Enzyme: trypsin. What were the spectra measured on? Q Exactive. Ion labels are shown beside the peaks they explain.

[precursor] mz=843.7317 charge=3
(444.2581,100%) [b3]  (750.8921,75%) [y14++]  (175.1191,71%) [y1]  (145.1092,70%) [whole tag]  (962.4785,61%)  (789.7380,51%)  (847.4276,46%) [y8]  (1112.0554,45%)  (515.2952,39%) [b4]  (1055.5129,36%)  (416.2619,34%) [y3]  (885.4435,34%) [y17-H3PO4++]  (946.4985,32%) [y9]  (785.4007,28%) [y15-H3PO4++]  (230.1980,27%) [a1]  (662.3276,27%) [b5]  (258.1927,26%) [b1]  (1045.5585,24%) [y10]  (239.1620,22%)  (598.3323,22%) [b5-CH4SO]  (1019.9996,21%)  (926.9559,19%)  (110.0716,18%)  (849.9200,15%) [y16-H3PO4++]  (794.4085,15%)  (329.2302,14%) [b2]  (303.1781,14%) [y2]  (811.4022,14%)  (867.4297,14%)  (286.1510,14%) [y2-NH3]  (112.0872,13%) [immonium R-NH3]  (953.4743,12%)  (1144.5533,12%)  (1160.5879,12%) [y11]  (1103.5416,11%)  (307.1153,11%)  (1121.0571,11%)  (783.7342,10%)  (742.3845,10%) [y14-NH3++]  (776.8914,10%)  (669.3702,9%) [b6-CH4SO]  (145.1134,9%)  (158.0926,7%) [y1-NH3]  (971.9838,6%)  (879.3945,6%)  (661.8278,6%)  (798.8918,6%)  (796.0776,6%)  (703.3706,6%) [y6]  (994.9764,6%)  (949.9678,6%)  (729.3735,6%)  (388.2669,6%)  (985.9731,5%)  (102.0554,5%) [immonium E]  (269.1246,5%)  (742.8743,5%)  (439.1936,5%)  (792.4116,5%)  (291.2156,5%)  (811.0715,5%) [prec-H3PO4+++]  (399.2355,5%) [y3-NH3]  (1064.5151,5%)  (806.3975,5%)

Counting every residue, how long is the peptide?
22 residues.

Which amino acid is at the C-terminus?
R, that is, arginine.

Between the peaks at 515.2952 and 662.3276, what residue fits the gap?
It works out to 147.0324, which fits methionine (M) with oxidation (residue mass 147.0354).

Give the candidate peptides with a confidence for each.
(+144.10)-LADAM(+15.99)AES(+79.97)PSRDVVGSGTELQR
Reliability: 99%

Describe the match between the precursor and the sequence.
Since the calculated m/z is 843.7306, the error works out to +1.3 ppm.

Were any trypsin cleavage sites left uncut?
Yes, 1; the enzyme did not cut after R11.

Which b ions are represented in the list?
b1, b2, b3, b4 and b5.

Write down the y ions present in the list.
y1, y2, y3, y6, y8, y9, y10, y11 and y14.